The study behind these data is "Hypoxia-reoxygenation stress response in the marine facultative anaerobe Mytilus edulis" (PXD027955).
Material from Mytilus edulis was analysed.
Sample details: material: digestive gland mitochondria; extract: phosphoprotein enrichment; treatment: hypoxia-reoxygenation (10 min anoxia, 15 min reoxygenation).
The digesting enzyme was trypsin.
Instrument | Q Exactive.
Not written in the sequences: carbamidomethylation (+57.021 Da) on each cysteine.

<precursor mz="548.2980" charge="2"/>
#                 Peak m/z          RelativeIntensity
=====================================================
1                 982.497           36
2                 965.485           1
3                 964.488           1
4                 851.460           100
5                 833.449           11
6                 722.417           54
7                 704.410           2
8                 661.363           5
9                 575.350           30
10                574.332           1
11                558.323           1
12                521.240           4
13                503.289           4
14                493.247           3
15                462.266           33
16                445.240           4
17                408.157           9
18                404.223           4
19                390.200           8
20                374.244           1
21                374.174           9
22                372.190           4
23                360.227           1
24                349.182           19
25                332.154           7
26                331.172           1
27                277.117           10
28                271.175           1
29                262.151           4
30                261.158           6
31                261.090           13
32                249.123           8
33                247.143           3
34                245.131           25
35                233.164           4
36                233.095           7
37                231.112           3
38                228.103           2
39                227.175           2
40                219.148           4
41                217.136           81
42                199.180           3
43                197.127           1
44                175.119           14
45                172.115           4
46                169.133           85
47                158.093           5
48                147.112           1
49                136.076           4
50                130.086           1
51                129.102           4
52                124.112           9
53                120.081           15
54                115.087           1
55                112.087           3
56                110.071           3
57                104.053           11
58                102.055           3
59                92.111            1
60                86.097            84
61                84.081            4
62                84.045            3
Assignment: IMEFLLSSR
Chance of being right: 99%
PTMs: none; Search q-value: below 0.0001; Source protein: AQP4 (MEDL_45480, A0A8S3TND3); Location: 239-247; Neutral mass: 1094.581 Da; Order not fixed by the main ion series: none
Marked peaks:
y1	175.119
y2	262.151
y3	349.182
y4	462.266
y5	575.350
y6	722.417
y7	851.460
y8	982.497
b2	245.131
b3	374.174
b4	521.240
y1-NH3	158.093
y3-H2O	331.172
y3-NH3	332.154
y4-NH3	445.240
y5-NH3	558.323
y6-H2O	704.410
y7-H2O	833.449
y8-H2O	964.488
a2	217.136
a4	493.247
int(LL-CO)	199.180
int(LL)	227.175
int(ME-CO)	233.095
int(FL-CO)	233.164
int(EF-CO)	249.123
int(ME)	261.090
int(FL)	261.158
int(EF)	277.117
int(EFL-H2O)	372.190
int(FLL)	374.244
int(EFL)	390.200
int(MEF)	408.157
int(EFLL)	503.289
imm(E-H2O)	84.045
imm(L/I)	86.097
imm(E)	102.055
imm(M)	104.053
imm(R-NH3)	112.087
imm(F)	120.081